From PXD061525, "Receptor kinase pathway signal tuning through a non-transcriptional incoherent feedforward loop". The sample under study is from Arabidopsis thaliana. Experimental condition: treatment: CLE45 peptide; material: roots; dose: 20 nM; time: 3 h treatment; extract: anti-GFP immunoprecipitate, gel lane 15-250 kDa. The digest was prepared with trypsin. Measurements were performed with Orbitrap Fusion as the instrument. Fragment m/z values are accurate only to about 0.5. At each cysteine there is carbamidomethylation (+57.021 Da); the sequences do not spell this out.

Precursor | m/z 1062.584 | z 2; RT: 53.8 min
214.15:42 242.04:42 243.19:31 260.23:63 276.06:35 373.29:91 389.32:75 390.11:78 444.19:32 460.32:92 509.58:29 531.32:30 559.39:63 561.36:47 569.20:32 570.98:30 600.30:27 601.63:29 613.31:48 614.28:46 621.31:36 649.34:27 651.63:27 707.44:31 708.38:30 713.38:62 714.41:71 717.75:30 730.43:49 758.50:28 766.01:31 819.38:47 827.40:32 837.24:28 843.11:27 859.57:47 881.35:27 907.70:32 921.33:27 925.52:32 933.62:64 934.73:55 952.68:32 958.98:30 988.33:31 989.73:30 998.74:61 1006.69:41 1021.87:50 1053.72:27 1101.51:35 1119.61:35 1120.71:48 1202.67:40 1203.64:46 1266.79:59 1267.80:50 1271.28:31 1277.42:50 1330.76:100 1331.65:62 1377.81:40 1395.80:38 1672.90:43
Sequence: QIFQNVQM[Oxidation]SVNFLVSLLK, probability 65%; or QLFQNVQM[Oxidation]SVNFLVSLLK, probability 30%
These differ only by I and L, which have the same mass.
Observed mass: 2123.153 Da
Assignments for the first candidate:
m/z 260.23: y2
m/z 373.29: y3
m/z 460.32: y4
m/z 559.39: y5
m/z 933.62: y8
m/z 1119.61: y10
m/z 1266.79: y11
m/z 998.74: y17++
m/z 242.04: b2
m/z 389.32: b3
m/z 730.43: b6
m/z 613.31: b5-H2O
m/z 713.38: b6-NH3
m/z 214.15: a2
m/z 1053.72: precursor-H2O++
m/z 1267.80: y11 isotope